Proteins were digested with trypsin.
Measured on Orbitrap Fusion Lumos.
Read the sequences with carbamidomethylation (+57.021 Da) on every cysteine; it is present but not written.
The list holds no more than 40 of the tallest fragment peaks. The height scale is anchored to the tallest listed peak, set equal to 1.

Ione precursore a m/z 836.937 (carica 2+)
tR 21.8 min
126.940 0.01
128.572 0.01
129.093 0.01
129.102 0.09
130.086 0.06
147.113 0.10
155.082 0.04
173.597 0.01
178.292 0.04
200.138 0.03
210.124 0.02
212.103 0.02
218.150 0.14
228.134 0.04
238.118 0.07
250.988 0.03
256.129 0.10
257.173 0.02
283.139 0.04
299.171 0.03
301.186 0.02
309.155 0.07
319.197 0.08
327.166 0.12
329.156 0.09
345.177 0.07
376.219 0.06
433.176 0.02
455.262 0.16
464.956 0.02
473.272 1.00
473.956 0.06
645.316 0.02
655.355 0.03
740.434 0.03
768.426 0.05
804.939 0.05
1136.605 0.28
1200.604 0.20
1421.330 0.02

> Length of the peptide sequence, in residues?
A total of 16 residues.

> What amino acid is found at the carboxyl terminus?
K (lysine).

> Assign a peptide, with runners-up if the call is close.
RGDVNLLM[Oxidation]LGDPGTAK [confident, 99%]

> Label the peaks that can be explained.
147.113 -> y(1) | 218.150 -> y(2) | 319.197 -> y(3) | 376.219 -> y(4) | 473.272 -> y(5) | 645.316 -> y(7) | 329.156 -> b(3) | 655.355 -> b(6) | 1200.604 -> b(11) | 129.102 -> y(1)-H2O | 130.086 -> y(1)-NH3 | 200.138 -> y(2)-H2O | 301.186 -> y(3)-H2O | 455.262 -> y(5)-H2O | 1136.605 -> b(11)-CH4SO | 804.939 -> prec-CH4SO^2 | 155.082 -> internal PG | 228.134 -> internal NL | 238.118 -> internal PGT-H2O | 256.129 -> internal PGT | 327.166 -> internal PGTA | 433.176 -> internal M[Oxidation]LGD